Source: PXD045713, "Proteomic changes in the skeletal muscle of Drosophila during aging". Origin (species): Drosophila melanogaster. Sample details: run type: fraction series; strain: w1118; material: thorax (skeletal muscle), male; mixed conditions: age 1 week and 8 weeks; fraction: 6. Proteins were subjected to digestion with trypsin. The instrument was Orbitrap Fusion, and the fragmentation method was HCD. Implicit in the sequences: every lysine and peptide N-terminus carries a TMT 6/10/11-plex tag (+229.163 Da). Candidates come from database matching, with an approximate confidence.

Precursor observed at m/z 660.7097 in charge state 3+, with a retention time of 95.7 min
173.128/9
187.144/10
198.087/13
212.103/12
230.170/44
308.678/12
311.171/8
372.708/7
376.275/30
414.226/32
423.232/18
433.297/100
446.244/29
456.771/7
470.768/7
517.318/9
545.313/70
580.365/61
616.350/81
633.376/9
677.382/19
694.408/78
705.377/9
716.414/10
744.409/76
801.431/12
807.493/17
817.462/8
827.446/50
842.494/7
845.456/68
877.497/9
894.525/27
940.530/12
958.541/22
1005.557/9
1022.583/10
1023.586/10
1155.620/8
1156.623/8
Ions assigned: 376.275 (y1 +K), 433.297 (y2 +G), 580.365 (y3 +F), 694.408 (y4 +N), 807.493 (y5 +L), 894.525 (y6 +S), 1022.583 (y7 +Q), 446.244 (b2 +SE), 545.313 (b3 +V), 616.350 (b4 +A), 744.409 (b5 +Q), 845.456 (b6 +T), 958.541 (b7 +L), 677.382 (y4-NH3), 877.497 (y6-NH3), 1005.557 (y7-NH3), 827.446 (b6-H2O), 940.530 (b7-H2O), 1155.620 (b9-H2O), 517.318 (a3), 716.414 (a5), 817.462 (a6), 230.170 (whole tag), 1023.586 (y7 13C), 1156.623 (b9-H2O 13C)
Call: SEVAQTLQSLNFGK (confident)
PTMs: only the fixed ones
Elemental formula: C82[13C]8H148N20[15N]2O27
Intensity explained: 83%
Bonds covered: 12 of 13
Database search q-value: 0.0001
Species: Drosophila melanogaster
Observed mass: 1979.107 Da
Residues the ladder does not order: S1-E2